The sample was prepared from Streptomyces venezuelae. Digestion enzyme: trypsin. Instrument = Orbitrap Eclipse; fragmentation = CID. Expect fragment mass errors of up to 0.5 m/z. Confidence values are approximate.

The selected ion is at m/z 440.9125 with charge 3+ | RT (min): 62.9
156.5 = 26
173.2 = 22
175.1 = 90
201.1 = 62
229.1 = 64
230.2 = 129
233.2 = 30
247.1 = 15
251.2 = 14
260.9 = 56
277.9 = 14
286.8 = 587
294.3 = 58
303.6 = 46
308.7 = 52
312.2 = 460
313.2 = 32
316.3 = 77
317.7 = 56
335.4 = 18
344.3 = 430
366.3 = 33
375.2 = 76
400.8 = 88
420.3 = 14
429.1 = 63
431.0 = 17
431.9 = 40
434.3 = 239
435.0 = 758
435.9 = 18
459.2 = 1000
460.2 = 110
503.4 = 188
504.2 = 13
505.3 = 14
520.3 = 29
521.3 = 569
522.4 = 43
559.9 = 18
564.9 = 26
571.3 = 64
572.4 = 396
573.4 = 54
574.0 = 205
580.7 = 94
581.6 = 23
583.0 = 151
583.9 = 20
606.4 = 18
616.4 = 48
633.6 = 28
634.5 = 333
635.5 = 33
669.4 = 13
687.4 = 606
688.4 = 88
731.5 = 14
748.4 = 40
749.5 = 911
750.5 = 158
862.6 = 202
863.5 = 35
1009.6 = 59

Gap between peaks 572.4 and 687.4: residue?
Spacing 115.0 -> aspartate (D), residue mass 115.0.

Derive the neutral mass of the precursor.
A neutral mass of 1319.716 Da follows from (m/z − 1.00728) × 3.

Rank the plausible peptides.
(tmtpro)-ESLDLFHR
Probability correct: 99%
Close rivals: nothing close

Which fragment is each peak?
175.1 [y1]; 230.2 [y3++ or y5+++]; 286.8 [y4++]; 312.2 [y2]; 344.3 [y5++]; 366.3 [b4-H2O++]; 375.2 [b4++]; 400.8 [y6++]; 431.9 [b5++]; 434.3 [b1]; 435.0 [prec-H2O+++]; 459.2 [y3]; 460.2 [y3 isotope]; 503.4 [b2-H2O]; 504.2 [b2-H2O isotope]; 521.3 [b2]; 522.4 [b2 isotope]; 564.9 [b7-H2O++]; 572.4 [y4]; 573.4 [y4 isotope]; 574.0 [b7++]; 616.4 [b3-H2O]; 634.5 [b3]; 635.5 [b3 isotope]; 687.4 [y5]; 688.4 [y5 isotope]; 749.5 [b4]; 750.5 [b4 isotope]; 862.6 [b5]; 863.5 [b5 isotope]; 1009.6 [b6]

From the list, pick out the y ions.
y1, y2, y3, y4, y5 and y6.

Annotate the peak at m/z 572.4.
m/z 572.4 is due to y4, that is, the last 4 residues (LFHR), charge 1+.

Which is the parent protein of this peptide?
Secreted protein (DEJ46_26665, A0A5P2AX73), residues 95 to 102.

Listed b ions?
b1, b2, b3, b4, b5, b6 and b7.